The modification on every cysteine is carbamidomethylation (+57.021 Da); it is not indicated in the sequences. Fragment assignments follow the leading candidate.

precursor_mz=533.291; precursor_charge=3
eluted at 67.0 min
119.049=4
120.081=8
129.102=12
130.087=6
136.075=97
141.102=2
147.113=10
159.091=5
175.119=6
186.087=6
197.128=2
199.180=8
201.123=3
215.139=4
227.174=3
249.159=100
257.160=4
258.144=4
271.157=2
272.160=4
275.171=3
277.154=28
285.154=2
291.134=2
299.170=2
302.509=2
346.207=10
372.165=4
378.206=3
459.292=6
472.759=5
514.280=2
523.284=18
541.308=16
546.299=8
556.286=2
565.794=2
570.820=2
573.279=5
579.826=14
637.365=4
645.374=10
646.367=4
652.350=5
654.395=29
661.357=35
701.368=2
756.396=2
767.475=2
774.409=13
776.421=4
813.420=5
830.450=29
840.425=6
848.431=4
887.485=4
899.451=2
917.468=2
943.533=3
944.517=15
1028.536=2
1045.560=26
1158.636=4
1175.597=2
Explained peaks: a2 (249.159) | imm. Y (136.075) | y11 2+ (661.357) | b2 (277.154) | y9 (1045.560) | y9 2+ (523.284) | y8 (944.517) | y10 2+ (579.826) | y6 (774.409) | y1-H2O (129.102) | y1 (147.113) | LL-CO internal (199.180) | y4 (546.299) | y1-NH3 (130.087) | y8 2+ (472.759) | y11-H2O 2+ (652.350) | y7 (887.485) | LT internal (215.139) | y2-H2O (258.144) | y10 (1158.636) | LTG internal (272.160) | LL internal (227.174) | y9-H2O 2+ (514.280) | y9-NH3 (1028.536) | y6-H2O (756.396) | LT-H2O internal (197.128) | y10-H2O 2+ (570.820)
Interpretation: YIYLTGLLDRNEK - 0.99
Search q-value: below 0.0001
Apparently also in the isolation window: KQVGQLIGQWLAQK (3+, m/z 532.98): b2 (257.160) | y2 (275.171) | y3 (346.207) | y4 (459.292) | b5 (541.308) | y5 (645.374) | b6 (654.395) | b7 (767.475) | y7 (830.450) | y8 (943.533)

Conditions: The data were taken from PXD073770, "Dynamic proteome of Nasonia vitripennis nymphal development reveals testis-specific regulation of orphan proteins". Sampled organism(s): Nasonia vitripennis. The digest was prepared with trypsin. Recorded on Q Exactive HF.